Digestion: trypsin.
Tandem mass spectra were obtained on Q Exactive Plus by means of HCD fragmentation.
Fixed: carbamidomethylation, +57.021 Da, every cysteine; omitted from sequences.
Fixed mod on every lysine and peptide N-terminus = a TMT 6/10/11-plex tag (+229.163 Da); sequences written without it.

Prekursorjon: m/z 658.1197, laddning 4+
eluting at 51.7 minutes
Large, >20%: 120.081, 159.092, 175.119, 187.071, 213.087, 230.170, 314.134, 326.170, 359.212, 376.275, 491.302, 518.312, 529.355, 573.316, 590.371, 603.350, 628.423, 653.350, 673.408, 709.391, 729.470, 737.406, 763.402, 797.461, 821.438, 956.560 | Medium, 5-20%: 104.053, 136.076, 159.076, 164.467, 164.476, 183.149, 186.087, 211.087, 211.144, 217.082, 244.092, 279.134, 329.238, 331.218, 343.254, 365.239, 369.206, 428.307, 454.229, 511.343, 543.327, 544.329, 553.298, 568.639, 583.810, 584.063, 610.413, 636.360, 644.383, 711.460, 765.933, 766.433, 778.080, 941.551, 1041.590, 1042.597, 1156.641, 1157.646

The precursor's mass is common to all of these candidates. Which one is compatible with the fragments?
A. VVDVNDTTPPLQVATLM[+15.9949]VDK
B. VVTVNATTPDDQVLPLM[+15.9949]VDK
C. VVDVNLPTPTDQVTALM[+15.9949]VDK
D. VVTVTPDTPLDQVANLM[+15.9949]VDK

VVTVTPDTPLDQVANLM[+15.9949]VDK, option D. A count of matched b and y ions gives 8 for A, 10 for B, 8 for C and 12 for D.

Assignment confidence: 0.99
Identified fragments:
M immonium: 104.053
whole tag: 230.170
TPD internal: 314.134
PLD internal: 326.170
b1: 329.238
y4(2+): 369.206
y1: 376.275
b2: 428.307
PLDQ internal: 454.229
y2: 491.302
b3-18: 511.343
b3: 529.355
PLDQV internal: 553.298
y3: 590.371
b4-18: 610.413
b4: 628.423
y4-64: 673.408
b5-18: 711.460
b5: 729.470
y4: 737.406
b7: 941.551
b8: 1042.597
Probable second peptide in the scan: EPIIDMLVR (2+, m/z 657.89): y1 175.119, y4 518.312, b5 797.461, y8 956.560, b7 1041.590